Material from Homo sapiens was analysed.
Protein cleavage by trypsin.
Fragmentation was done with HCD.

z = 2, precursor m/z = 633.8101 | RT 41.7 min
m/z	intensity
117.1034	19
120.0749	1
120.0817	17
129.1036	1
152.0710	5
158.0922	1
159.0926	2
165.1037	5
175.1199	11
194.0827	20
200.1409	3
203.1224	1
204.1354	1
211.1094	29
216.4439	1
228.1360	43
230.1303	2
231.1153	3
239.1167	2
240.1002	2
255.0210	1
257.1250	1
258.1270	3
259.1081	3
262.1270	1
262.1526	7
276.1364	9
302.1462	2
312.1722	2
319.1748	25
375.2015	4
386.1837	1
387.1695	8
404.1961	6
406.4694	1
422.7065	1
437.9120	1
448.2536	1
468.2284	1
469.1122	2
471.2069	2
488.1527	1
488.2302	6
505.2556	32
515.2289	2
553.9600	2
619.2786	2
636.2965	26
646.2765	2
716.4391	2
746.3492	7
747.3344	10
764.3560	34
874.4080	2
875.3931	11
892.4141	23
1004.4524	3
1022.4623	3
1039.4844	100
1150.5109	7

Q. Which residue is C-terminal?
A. R = arginine.

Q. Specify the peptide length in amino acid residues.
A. 10 residues.

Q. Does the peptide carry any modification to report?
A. Nope.

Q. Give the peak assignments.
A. 175.12: y1 +R, 262.15: y2 +S, 319.17: y3 +G, 505.26: y4 +W, 636.30: y5 +M, 764.36: y6 +Q, 892.41: y7 +Q, 1039.48: y8 +F, 228.14: b2 +VQ, 375.20: b3 +F, 158.09: y1-NH3, 302.15: y3-NH3, 488.23: y4-NH3, 746.35: y6-H2O, 747.33: y6-NH3, 874.41: y7-H2O, 875.39: y7-NH3, 1022.46: y8-NH3, 1150.51: y9-NH3, 211.11: b2-NH3, 200.14: a2, 257.13: int. QQ, 276.14: int. QF, 404.20: int. QFQ, 120.08: Imm-F, 159.09: Imm-W

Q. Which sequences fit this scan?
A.
1. VQFQQMWGSR 0.99

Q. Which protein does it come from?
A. Sodium leak channel NALCN (NALCN, Q8IZF0), residues 330 to 339.